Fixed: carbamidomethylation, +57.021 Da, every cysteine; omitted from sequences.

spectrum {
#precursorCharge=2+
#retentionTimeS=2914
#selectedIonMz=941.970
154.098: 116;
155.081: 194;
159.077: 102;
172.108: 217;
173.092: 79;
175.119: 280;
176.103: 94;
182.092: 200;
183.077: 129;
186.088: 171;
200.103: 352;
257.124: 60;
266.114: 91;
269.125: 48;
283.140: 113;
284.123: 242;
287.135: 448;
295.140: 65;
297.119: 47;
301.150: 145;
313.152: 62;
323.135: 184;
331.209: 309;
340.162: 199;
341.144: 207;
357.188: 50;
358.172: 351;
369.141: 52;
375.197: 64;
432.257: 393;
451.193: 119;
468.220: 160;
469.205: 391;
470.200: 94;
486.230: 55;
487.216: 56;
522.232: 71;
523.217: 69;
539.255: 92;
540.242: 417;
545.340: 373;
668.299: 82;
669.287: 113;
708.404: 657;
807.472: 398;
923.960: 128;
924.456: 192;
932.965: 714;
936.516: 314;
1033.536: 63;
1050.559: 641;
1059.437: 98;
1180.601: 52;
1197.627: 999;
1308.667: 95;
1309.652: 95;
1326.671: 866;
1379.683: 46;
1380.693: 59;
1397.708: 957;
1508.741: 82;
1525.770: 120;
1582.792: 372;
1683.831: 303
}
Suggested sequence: QATGQAEFNEVYLTGVR
Match probability: 99%
Calculated monoisotopic mass: 1881.9221 Da
Matched intensity: 89%
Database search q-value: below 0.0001
Protein: Acyl-CoA dehydrogenase (FRAAL0378, Q0RTP4)
Fragment annotation:
- internal AT-H2O, 155.081
- internal TG, 159.077
- a2, 172.108
- internal AT, 173.092
- y1, 175.119
- b2-H2O, 182.092
- b2-NH3, 183.077
- internal GQ, 186.088
- b2, 200.103
- internal GQA, 257.124
- internal TGQ-H2O, 269.125
- b3-H2O, 283.140
- b3-NH3, 284.123
- internal TGQ, 287.135
- b3, 301.150
- y3, 331.209
- b4-H2O, 340.162
- b4-NH3, 341.144
- b4, 358.172
- y4, 432.257
- b5-H2O, 468.220
- b5-NH3, 469.205
- b5, 486.230
- b6-H2O, 539.255
- b6-NH3, 540.242
- y5, 545.340
- b7-H2O, 668.299
- b7-NH3, 669.287
- y6, 708.404
- y7, 807.472
- prec-H2O²⁺, 932.965
- y8, 936.516
- y9-NH3, 1033.536
- y9, 1050.559
- b10-NH3, 1059.437
- y10-NH3, 1180.601
- y10, 1197.627
- y11-H2O, 1308.667
- y11-NH3, 1309.652
- y11, 1326.671
- y12-H2O, 1379.683
- y12-H2O M+1, 1380.693
- y12, 1397.708
- y13-NH3, 1508.741
- y13, 1525.770
- y14, 1582.792
- y15, 1683.831

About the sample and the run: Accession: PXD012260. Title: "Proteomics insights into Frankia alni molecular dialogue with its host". The sample under study is from Frankia alni ACN14a. Proteins were cut into peptides with trypsin. What were the spectra measured on? Q Exactive.